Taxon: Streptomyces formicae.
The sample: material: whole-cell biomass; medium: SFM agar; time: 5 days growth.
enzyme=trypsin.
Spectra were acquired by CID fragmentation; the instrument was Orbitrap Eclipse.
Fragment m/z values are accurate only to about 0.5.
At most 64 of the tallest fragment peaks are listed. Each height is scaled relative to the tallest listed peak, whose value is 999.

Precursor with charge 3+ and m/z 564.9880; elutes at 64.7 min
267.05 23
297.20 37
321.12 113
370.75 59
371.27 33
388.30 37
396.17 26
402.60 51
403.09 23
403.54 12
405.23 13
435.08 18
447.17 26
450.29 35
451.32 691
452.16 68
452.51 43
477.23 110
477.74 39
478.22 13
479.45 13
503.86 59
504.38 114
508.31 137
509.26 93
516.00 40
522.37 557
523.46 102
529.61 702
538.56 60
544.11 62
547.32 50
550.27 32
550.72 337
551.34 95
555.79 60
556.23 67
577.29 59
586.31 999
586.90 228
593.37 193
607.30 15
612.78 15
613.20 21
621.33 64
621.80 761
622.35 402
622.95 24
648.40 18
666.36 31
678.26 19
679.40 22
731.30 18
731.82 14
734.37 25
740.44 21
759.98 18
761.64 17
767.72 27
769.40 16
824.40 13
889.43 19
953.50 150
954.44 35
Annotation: y1 (451.32), y2 (522.37), y3 (593.37), y3++ (297.20), y4 (740.44), y4++ (370.75), y9++ (621.33), b3 (666.36), b5 (824.40), b6 (953.50), b6++ (477.23), b7++ (550.72), b8++ (586.31), y2-H2O (504.38), b2-H2O (547.32), b8-H2O++ (577.29), y2 13C (523.46), b6 13C (954.44)
Top hit: [+304.2071]-M[+15.9949]LTTGEFAAK[+304.2071], 99%
Mods: a TMTpro tag on the N-terminus, oxidation on M1 and a TMTpro tag on K10
Elemental formula: C63[13C]14H127N13[15N]4O22S
Theoretical neutral mass: 1691.9413 Da
Explained intensity: 50%
Cleavages seen: 7 of 9
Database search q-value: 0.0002
From protein: Sugar ABC transporter, sugar-binding protein (KY5_1999c, A0A291Q6B2)
Species: Streptomyces formicae
Neutral mass: 1691.942 Da
Residues the ladder does not order: L2-T3, T4-G5